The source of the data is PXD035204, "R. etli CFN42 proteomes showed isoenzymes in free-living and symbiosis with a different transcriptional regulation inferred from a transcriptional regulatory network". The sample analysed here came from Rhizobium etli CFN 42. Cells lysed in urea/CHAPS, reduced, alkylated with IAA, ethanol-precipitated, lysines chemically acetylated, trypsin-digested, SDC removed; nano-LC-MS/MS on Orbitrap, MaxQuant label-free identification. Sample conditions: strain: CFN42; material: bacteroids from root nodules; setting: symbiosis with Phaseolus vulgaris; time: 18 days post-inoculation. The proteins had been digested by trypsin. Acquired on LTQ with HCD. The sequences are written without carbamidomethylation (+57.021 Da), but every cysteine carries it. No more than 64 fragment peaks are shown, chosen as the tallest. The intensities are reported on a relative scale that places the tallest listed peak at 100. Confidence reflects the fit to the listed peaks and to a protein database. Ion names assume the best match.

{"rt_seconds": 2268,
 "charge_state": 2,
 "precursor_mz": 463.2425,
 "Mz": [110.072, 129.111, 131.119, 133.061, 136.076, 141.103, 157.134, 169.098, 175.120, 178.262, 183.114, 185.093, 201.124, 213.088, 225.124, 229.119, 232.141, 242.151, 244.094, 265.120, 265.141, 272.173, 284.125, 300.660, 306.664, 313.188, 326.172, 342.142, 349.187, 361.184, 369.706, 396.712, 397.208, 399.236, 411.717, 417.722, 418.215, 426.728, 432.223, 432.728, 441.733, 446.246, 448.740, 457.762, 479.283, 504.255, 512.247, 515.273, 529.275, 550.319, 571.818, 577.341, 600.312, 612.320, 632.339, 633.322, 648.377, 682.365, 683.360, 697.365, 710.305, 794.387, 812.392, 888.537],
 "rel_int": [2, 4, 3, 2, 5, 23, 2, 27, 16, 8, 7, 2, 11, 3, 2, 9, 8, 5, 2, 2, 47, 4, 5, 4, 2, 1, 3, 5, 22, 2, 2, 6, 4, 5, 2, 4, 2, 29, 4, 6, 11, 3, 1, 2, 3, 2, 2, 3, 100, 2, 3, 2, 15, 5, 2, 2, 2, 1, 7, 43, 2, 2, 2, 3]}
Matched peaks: 141.103 int PA-28, 169.098 int PA, 175.120 y(1), 185.093 int DP-28, 201.124 a(2), 213.088 int DP, 229.119 b(2), 232.141 y(2), 265.141 y(5)^2, 284.125 int DPA, 300.660 y(6)^2, 326.172 b(3), 349.187 y(7)^2, 361.184 y(3), 397.208 b(4), 432.223 y(4), 512.247 y(5)-17, 529.275 y(5), 600.312 y(6), 697.365 y(7), 794.387 y(8)-18, 812.392 y(8)
Candidate peptides:
* LDPAPAEGR [high, 99%]
PTMs: none; Formula: C39H64N12O14; Calculated monoisotopic mass: 924.4665 Da; Matched intensity: 68%; Backbone bonds with an ion: 8 of 8; Measured neutral mass: 924.470 Da; Order not shown by the fragments: none